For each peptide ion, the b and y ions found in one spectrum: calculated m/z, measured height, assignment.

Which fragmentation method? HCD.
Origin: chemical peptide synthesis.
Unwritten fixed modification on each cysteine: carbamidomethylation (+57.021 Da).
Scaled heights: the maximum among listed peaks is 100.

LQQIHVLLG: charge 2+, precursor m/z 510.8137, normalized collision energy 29
189.123 77 y2
242.150 67 b2
302.207 5 y3
310.679 19 b5^2
360.214 73 b6^2
370.208 16 b3
416.756 43 b7^2
454.272 12 y8^2
473.298 13 b8^2
538.335 15 y5
620.352 21 b5
651.419 9 y6
719.420 69 b6
779.477 46 y7
832.504 100 b7
907.536 7 y8

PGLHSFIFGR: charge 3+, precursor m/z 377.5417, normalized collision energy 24
155.081 2 b2
175.119 7 y1
190.108 4 y3^2
203.116 17 b4^2
232.140 15 y2
246.632 14 b5^2
268.166 2 b3
320.166 14 b6^2
376.708 2 b7^2
379.209 100 y3
405.224 14 b4
432.230 14 y7^2
488.772 2 y8^2
492.293 64 y4
517.283 24 y9^2
639.361 30 y5
726.393 21 y6
752.409 3 b7
863.452 2 y7

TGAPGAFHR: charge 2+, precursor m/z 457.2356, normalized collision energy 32
159.076 52 b2
175.119 11 y1
230.114 11 b3
294.156 3 y5^2
312.178 5 y2
342.682 100 y6^2
378.201 4 y7^2
459.246 8 y3
530.283 10 y4
587.305 43 y5
684.358 63 y6
755.395 4 y7
812.416 4 y8

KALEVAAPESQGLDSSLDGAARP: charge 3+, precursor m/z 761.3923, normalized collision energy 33
116.071 21 y1
200.139 4 b2
272.172 12 y2
313.223 6 b3
342.208 4 b7^2
343.209 14 y3
414.246 5 y4
442.266 6 b4
471.267 74 y5
498.772 4 b10^2
541.334 20 b5
586.294 50 y6
591.312 20 b12^2
612.372 23 b6
683.409 100 b7
687.336 3 y14^2
699.378 32 y7
786.410 33 y8
800.384 5 y16^2
835.903 4 y17^2
873.442 58 y9
909.504 21 b9
970.484 9 b20^2
988.469 66 y10
996.536 7 b10
1101.553 10 y11
1124.595 5 b11
1158.575 25 y12
1181.616 14 b12
1286.634 3 y13

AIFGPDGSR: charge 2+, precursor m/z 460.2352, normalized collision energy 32
175.119 5 y1
185.128 33 b2
266.130 56 y5^2
294.640 8 y6^2
319.172 44 y3
332.197 2 b3
368.175 11 y7^2
389.218 2 b4
434.199 9 y4
531.252 39 y5
588.274 78 y6
735.342 100 y7

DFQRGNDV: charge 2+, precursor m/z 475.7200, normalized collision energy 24
118.086 26 y1
233.113 33 y2
263.103 42 b2
344.672 5 y6^2
347.156 2 y3
359.667 5 b6^2
391.161 6 b3
404.178 3 y4
417.180 56 b7^2
418.206 9 y7^2
547.262 22 b4
560.279 31 y5
604.284 7 b5
688.337 100 y6
718.327 45 b6
833.354 86 b7

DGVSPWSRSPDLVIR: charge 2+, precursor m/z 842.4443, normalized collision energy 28
175.119 9 y1
272.124 1 b3
359.156 2 b4
500.355 28 y4
649.312 2 b12^2
663.370 2 y11^2
784.931 100 y14^2
799.467 3 y7
885.421 2 b8
1069.506 2 b10
1184.533 19 b11
1297.617 1 b12
1396.686 2 b13
1509.770 6 b14

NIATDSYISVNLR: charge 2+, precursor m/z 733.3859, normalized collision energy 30
175.119 6 y1
228.134 58 b2
288.203 3 y2
299.171 25 b3
400.219 5 b4
402.246 11 y3
501.314 6 y4
588.346 41 y5
602.278 2 b6
701.430 41 y6
765.341 2 b7
864.494 23 y7
951.526 43 y8
1066.553 40 y9
1167.600 69 y10
1238.638 100 y11

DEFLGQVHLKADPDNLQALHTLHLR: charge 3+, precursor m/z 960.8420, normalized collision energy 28
175.119 17 y1
245.077 22 b2
288.203 8 y2
388.730 11 y6^2
392.145 36 b3
425.262 14 y3
445.272 3 y7^2
480.791 8 y8^2
505.229 8 b4
538.346 11 y4
544.820 8 y9^2
562.251 6 b5
601.362 8 y10^2
639.394 22 y5
658.383 19 y11^2
677.344 8 b12^2
690.309 8 b6
764.423 100 y13^2
776.453 39 y6
783.383 6 b14^2
789.378 11 b7
821.937 6 y14^2
840.405 6 b15^2
857.455 11 y15^2
889.537 22 y7
896.947 14 b16^2
921.503 28 y16^2
926.437 11 b8
960.976 36 b17^2
978.045 22 y17^2
996.495 17 b18^2
1039.521 11 b9
1046.574 44 y18^2
1053.037 8 b19^2
1088.632 22 y9
1096.108 11 y19^2
1121.566 8 b20^2
1167.616 6 b10
1188.648 19 y21^2
1201.716 3 y10
1228.632 3 b22^2
1245.190 3 y22^2
1315.759 3 y11
1353.680 22 b12

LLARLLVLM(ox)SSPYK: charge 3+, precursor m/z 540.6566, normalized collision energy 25
147.113 5 y1
227.175 14 b2
284.202 3 b5^2
310.176 2 y2
340.745 10 b6^2
364.668 6 y6^2
390.279 10 b7^2
407.229 9 y3
421.210 29 y7^2
446.821 5 b8^2
454.314 3 b4
470.744 4 y8^2
494.261 6 y4
520.338 4 b9^2
567.398 8 b5
581.293 26 y5
661.879 3 y11^2
680.482 30 b6
697.397 100 y12^2
728.328 41 y6
753.939 37 y13^2
779.550 52 b7
841.412 30 y7
892.634 10 b8
940.481 8 y8